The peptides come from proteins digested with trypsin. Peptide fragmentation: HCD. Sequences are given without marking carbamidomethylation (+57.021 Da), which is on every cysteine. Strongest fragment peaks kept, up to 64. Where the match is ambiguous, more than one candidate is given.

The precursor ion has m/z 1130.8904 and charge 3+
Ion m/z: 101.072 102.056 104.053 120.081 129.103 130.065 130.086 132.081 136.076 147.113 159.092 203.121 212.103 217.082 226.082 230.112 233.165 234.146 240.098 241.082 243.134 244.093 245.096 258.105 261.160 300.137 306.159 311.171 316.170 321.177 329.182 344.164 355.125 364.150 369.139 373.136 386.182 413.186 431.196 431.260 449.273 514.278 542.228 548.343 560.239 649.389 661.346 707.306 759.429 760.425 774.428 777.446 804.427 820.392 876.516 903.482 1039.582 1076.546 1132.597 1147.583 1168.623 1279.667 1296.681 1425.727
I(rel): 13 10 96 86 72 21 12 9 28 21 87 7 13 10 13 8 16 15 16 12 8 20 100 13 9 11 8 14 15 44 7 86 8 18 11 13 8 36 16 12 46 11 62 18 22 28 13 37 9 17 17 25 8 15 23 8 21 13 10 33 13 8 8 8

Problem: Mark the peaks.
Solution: 101.072: imm Q, 102.056: imm E, 104.053: imm M, 120.081: imm F, 129.103: y1-18, 130.086: y1-17, 136.076: imm Y, 147.113: y1, 159.092: imm W, 212.103: int(QT-18), 217.082: int(SE), 226.082: int(EN-18), 230.112: int(QT), 233.165: int(FL-28), 234.146: y2, 243.134: int(IE), 244.093: int(EN), 245.096: b2, 261.160: int(FL), 311.171: int(VQT-18), 316.170: a3, 321.177: y3, 329.182: int(VQT), 344.164: b3, 355.125: int(ENE-18), 364.150: int(SEF), 373.136: int(ENE), 386.182: int(QAW), 413.186: b4-18, 431.196: b4, 431.260: y4-18, 449.273: y4, 514.278: int(KQAW), 542.228: b5-18, 548.343: y5, 560.239: b5, 649.389: y6, 707.306: b6, 760.425: y7-17, 777.446: y7, 820.392: b7, 876.516: y8, 1039.582: y9, 1076.546: b9, 1147.583: b10, 1168.623: y10, 1296.681: y11, 1425.727: y12

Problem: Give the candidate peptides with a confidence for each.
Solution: [Acetyl]-AMVSEFLKQAWFIENEEQEYVQTVKSSK
Certainty: near certain, 99%

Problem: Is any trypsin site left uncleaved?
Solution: Yes: after K8 and K25 (2 in all).

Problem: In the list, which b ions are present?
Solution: b2, b3, b4, b5, b6, b7, b9 and b10.

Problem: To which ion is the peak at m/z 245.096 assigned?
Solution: For m/z 245.096, the assignment is b2: the first 2 residues (AM), charge 1+.